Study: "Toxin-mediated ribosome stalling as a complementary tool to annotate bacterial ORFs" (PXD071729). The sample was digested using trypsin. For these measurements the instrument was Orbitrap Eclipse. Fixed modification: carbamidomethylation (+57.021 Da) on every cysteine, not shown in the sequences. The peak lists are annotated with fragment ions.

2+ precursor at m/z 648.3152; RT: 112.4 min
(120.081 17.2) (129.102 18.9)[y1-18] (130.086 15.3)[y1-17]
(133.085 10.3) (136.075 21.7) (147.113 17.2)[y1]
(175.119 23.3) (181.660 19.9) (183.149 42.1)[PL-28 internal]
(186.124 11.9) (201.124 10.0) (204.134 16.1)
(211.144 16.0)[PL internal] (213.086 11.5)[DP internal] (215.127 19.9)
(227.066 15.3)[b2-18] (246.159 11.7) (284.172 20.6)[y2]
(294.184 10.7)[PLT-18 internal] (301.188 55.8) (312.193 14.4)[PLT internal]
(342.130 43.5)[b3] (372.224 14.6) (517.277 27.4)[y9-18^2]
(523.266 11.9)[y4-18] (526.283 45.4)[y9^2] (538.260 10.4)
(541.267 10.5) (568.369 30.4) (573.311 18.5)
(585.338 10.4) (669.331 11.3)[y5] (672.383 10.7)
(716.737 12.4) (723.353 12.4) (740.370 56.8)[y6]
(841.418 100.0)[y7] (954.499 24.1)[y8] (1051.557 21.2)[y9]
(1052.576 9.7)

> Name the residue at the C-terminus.
Lysine (K).

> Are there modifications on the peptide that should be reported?
Yes. To be listed: acetylation on the N-terminus.

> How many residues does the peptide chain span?
11 residues in total.

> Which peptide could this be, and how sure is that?
[Acetyl]-SDPLTAQEQHK [almost certain]

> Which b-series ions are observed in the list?
b3.

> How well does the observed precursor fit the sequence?
Theoretical m/z 648.3149; mass error +0.4 ppm.